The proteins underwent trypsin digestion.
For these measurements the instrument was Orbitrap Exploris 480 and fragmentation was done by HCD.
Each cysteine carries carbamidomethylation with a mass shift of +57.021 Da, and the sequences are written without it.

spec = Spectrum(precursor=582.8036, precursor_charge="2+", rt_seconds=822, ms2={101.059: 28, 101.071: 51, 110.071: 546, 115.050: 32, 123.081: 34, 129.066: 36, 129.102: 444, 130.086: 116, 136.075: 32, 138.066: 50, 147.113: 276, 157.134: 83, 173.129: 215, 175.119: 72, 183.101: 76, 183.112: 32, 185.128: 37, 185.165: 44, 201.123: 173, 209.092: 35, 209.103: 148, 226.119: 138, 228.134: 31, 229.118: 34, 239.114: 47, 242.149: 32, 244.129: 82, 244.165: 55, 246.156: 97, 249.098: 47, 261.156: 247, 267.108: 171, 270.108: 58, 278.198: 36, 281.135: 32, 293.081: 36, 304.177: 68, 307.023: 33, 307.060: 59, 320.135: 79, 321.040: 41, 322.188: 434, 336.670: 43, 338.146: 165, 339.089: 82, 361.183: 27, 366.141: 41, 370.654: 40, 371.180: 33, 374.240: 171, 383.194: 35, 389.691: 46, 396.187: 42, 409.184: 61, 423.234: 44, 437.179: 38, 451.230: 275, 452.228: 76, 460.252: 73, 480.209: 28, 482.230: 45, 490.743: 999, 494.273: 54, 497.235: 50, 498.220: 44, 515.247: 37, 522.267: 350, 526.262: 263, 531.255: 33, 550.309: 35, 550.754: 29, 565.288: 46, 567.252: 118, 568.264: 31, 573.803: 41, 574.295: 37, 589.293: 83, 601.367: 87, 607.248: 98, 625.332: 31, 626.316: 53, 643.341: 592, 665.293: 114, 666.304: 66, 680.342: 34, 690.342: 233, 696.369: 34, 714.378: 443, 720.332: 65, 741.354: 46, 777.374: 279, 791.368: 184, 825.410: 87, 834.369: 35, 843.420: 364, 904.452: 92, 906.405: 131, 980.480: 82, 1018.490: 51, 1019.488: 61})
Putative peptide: LAHEAPGDLNK (0.99)
Modified residues: none
Formula: C50H81N15O17
Intensity explained: 71%
Order taken from the database: P6-D8
Ion assignments: 110.071 imm. H; 129.102 y1-H2O; 130.086 y1-NH3; 147.113 y1; 157.134 a2; 185.128 b2; 201.123 int DL-CO; 209.103 int AH; 226.119 int APG; 228.134 int LN; 229.118 int DL; 239.114 int HE-CO; 244.129 y2-NH3; 249.098 int HE-H2O; 261.156 y2; 267.108 int HE; 270.108 int PGD; 304.177 b3-H2O; 320.135 int AHE-H2O; 322.188 b3; 338.146 int AHE; 374.240 y3; 383.194 int PGDL; 396.187 b8^2; 409.184 int AHEA; 423.234 a4; 451.230 b4; 482.230 y9-NH3^2; 490.743 y9^2; 494.273 a5; 497.235 int PGDLN; 522.267 b5; 526.262 y10^2; 573.803 prec-H2O^2; 574.295 prec-NH3^2; 625.332 y6-H2O; 626.316 y6-NH3; 643.341 y6; 696.369 y7-H2O; 714.378 y7; 791.368 b8; 825.410 y8-H2O; 843.420 y8; 904.452 b9; 980.480 y9; 1018.490 b10; 1019.488 b10+i